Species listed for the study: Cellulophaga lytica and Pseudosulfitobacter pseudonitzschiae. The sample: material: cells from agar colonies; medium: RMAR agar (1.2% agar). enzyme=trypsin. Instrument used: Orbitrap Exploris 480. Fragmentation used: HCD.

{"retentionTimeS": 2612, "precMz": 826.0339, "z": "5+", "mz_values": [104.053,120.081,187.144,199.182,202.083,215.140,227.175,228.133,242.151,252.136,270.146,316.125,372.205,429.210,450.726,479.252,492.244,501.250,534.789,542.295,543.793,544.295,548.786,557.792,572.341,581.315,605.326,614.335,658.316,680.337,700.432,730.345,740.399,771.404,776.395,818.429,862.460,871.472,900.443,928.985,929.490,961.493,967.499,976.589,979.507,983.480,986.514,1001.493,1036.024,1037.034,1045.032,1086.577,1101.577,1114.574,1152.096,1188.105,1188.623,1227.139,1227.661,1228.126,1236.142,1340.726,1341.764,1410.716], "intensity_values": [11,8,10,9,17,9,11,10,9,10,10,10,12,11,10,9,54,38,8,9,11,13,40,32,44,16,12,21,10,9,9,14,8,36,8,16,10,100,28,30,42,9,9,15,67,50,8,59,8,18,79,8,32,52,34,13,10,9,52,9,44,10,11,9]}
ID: SLREDGIETILINSNPATIMTDPTMADHIYLKPLNTK
Est. probability: 99%
Next best: none
Mods: none
Molecular formula: C180H297N47O59S2
Calculated mass: 4125.1126 Da
Matched intensity: 84%
Cleavages seen: 17 of 36
Source protein: Carbamoyl-phosphate synthase, large subunit (Celly_0164, F0RGH4)
Residues: 36-72
Taxon: Cellulophaga lytica
Residues whose order the peaks leave open: S1-G6, I12-N15, P16-A17, P23-A26, D27-I29, Y30-L31, P33-K37
Explained peaks:
| m/z | ion |
|---|---|
| 104.05 | imm(M) |
| 187.14 | internal TI-CO |
| 199.18 | internal IL-CO |
| 202.08 | internal NS |
| 215.14 | internal TI |
| 227.18 | internal IL |
| 228.13 | internal IN |
| 252.14 | internal PAT-H2O |
| 270.15 | internal PAT |
| 316.13 | internal NSN |
| 429.21 | internal INSN |
| 450.73 | b8++ |
| 492.24 | b9-H2O++ |
| 501.25 | b9++ |
| 548.79 | b10-H2O++ |
| 557.79 | b10++ |
| 572.34 | y5+ |
| 581.32 | y15+++ |
| 605.33 | b11-H2O++ |
| 614.34 | b11++ |
| 658.32 | b6+ |
| 700.43 | y6+ |
| 771.40 | b7+ |
| 862.46 | y15-H2O++ |
| 871.47 | y15++ |
| 900.44 | b8+ |
| 928.99 | y16++ |
| 929.49 | y16++ isotope |
| 976.59 | y8+ |
| 979.51 | y17++ |
| 983.48 | b9-H2O+ |
| 1001.49 | b9+ |
| 1036.02 | y18-H2O++ |
| 1045.03 | y18++ |
| 1086.58 | a10+ |
| 1101.58 | y19++ |
| 1114.57 | b10+ |
| 1152.10 | y20++ |
| 1227.14 | y22-H2O++ |
| 1227.66 | b11+ |
| 1236.14 | y22++ |
| 1341.76 | y11+ |